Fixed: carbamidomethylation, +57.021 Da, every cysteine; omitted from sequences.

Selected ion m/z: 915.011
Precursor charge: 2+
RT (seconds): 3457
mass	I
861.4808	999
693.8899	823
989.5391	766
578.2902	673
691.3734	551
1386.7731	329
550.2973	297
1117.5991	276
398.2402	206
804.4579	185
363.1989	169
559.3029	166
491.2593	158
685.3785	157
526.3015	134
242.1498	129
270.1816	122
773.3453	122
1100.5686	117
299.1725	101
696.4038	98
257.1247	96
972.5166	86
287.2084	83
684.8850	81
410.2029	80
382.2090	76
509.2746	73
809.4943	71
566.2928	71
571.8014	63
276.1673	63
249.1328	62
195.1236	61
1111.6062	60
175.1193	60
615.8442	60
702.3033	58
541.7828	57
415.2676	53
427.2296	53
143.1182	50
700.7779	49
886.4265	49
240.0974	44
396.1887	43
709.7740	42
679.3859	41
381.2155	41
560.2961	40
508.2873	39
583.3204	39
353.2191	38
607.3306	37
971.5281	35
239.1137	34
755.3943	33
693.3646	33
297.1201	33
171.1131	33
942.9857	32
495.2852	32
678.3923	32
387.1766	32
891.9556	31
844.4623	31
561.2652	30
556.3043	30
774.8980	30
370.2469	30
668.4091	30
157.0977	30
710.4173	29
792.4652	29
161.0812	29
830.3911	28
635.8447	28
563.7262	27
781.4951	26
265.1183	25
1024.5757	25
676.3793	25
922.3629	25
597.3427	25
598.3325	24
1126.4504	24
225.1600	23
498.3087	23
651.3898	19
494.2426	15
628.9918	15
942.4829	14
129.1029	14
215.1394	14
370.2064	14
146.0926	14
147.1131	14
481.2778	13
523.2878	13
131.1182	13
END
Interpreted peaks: y1+ +R 175.1193, y2+ +T 276.1673, y3+ +S 363.1989, y4+ +Q 491.2593, y5+ +S 578.2902, y6+ +L 691.3734, y7+ +L 804.4579, y8+ +G 861.4808, y9+ +Q 989.5391, y10+ +Q 1117.5991, y10++ 559.3029, y11++ +I 615.8442, y13+ +VG 1386.7731, y13++ 693.8899, y5-NH3+ 561.2652, y9-H2O+ 971.5281, y9-NH3+ 972.5166, y10-NH3+ 1100.5686, y10-H2O++ 550.2973, y11-NH3++ 607.3306, y12-NH3++ 635.8447, y13-H2O++ 684.8850, y13-NH3++ 685.3785, internal VG-CO 129.1029, internal GI-CO 143.1182, internal VG 157.0977, internal GI 171.1131, internal IQ 242.1498, internal QQ 257.1247, internal VGI 270.1816, internal GIQ 299.1725, internal IQQ 370.2064, internal VGIQ 398.2402, internal GIQQ 427.2296
Match: (+43.01)-RSRVGIQQGLLSQSTR
Confidence: 99%
Modified residues: carbamylation on the N-terminus
Elemental formula: C74H133N29O25
Matched intensity: 72%
Observed mass: 1828.007 Da
Order not fixed by the main ion series: R1-R3, V4-G5

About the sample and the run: The analysed material came from Homo sapiens. Recorded for this sample: treatment: SP1 motif DNA; method: label-free; digestion: trypsin and LysC. Precursors were fragmented using HCD.